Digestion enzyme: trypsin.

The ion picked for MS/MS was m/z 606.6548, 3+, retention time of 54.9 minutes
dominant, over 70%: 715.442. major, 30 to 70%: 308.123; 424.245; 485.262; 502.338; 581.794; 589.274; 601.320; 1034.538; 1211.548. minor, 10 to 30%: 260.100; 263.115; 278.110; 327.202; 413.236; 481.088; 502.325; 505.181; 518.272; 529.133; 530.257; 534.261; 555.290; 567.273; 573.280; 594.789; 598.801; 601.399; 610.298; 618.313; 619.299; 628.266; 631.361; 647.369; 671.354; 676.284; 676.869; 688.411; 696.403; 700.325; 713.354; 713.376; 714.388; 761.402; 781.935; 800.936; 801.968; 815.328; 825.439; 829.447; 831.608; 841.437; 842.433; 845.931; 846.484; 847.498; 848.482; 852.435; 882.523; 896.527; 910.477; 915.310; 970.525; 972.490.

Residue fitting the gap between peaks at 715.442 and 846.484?
The match is methionine (M): gap 131.042, residue mass 131.040.

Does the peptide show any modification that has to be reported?
The answer is no.

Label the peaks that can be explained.
- y4, 502.338
- y5 +V, 601.399
- y6 +N, 715.442
- y7 +M, 846.484
- y9 +GM, 1034.538
- b4, 485.262
- b6 +DI, 713.376
- b8 +AG, 841.437
- b9 +M, 972.490
- y7-NH3, 829.447
- y11-NH3 2+, 601.320
- NVL internal, 327.202
- LDIA internal, 413.236

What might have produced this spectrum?
KENLDIAGMMNVLNKK 99%

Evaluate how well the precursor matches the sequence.
Calculated m/z: 606.6586; error: -6.2 ppm.

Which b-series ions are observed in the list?
b4, b6, b8 and b9.

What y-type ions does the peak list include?
y4, y5, y6, y7 and y9.

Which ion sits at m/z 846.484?
The peak at m/z 846.484 belongs to y7, i.e. the last 7 residues (MNVLNKK), charge 1+.